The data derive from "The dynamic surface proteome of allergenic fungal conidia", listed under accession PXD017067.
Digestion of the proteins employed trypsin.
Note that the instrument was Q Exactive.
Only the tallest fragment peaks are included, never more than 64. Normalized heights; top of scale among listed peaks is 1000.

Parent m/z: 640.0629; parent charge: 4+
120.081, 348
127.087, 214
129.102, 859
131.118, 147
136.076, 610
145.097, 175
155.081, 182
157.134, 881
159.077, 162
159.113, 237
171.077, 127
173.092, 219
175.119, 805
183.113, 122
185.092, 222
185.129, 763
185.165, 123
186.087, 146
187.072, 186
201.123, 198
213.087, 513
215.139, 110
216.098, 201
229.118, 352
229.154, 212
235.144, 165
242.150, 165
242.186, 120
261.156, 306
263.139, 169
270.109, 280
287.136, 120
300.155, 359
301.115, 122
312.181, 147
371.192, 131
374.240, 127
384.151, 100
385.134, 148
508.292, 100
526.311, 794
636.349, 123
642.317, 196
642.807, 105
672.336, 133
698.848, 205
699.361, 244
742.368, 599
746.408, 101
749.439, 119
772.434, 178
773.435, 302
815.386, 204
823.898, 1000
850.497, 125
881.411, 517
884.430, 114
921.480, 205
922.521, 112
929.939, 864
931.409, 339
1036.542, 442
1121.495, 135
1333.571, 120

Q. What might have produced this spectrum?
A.
- LALDANTPDYSLNRENEDTLHR (prob. 99%)

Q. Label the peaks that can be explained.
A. {"136.076": "immonium Y", "157.134": "a2", "159.077": "DA-CO internal", "175.119": "y1", "183.113": "SL-H2O internal", "185.092": "PD-CO internal", "185.129": "b2", "186.087": "AN internal", "187.072": "DA internal", "201.123": "SL internal", "213.087": "PD internal", "215.139": "TL internal", "216.098": "NT internal", "229.118": "LD internal", "287.136": "ANT internal", "300.155": "ALD internal", "301.115": "DAN internal", "312.181": "y2", "371.192": "ALDA internal", "526.311": "y4", "698.848": "y11++", "699.361": "b7", "742.368": "y12++", "815.386": "y21+++", "823.898": "y13++", "881.411": "y14++", "884.430": "y7", "929.939": "y15++"}

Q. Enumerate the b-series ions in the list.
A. b2 and b7.

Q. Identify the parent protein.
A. 1,3-beta-glucanosyltransferase (CC77DRAFT_1039010, A0A177DS96, Alternaria alternata), residues 112 to 133; the same sequence is also encoded elsewhere (other genes: 1).

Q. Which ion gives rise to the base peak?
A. The ion y13++ accounts for m/z 823.898: the last 13 residues (YSLNRENEDTLHR), charge 2+.